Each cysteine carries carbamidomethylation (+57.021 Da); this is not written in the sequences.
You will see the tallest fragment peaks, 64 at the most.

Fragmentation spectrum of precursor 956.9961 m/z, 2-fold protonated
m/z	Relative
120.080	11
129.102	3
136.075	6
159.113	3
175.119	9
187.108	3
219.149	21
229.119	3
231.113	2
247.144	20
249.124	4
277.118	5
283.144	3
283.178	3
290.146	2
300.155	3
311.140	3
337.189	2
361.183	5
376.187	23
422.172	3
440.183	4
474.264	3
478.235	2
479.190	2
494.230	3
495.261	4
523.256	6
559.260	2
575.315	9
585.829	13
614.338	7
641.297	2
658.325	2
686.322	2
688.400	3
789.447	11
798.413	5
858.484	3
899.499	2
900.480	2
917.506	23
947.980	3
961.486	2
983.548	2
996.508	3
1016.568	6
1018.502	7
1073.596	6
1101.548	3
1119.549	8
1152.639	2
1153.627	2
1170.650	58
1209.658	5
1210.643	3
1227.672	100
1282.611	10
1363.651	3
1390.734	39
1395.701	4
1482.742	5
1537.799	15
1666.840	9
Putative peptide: FVEFYGPGVQTLTLADR
Match probability: 0.99
Error: +2.4 ppm
Cleavages seen: 15 of 16
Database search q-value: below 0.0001
Source protein: aconitate hydratase (TGME49_226730, A0A125YJV5)
Position in protein: 436-452
Protein's organism: Toxoplasma gondii
Order not fixed by the main ion series: F1-V2
Identified fragments:
ion	m/z
y12	1227.672
y11	1170.650
y13	1390.734
b3	376.187
y8	917.506
a2	219.149
b2	247.144
y14	1537.799
y11++	585.829
imm. F	120.080
y7	789.447
y1	175.119
y5	575.315
y15	1666.840
y12++	614.338
b4	523.256
y10	1073.596
imm. Y	136.075
y9	1016.568
y12-H2O	1209.658
internal EF	277.118
y3	361.183
internal EF-CO	249.124
a4	495.261
internal EFY	440.183
y12-NH3	1210.643
precursor-H2O++	947.980
y6	688.400
internal FY-CO	283.144
internal FY	311.140
internal VE	229.119
y4	474.264
internal EFY-H2O	422.172
y8-NH3	900.480
b5	686.322
a5	658.325
y8-H2O	899.499
y2	290.146
y11-NH3	1153.627
y11-H2O	1152.639
Further peaks fit a co-eluting peptide: EGIMSLYTGYPTYYVR, 2+, precursor 956.96. Ions: b3 300.155, y6 798.413, y8 1018.502, y9 1119.549, y10 1282.611, y11 1395.701

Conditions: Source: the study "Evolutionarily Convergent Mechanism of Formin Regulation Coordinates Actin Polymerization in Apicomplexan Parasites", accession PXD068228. Source organism: Toxoplasma gondii ME49. Proteins were subjected to digestion with trypsin. Measured on Orbitrap Eclipse.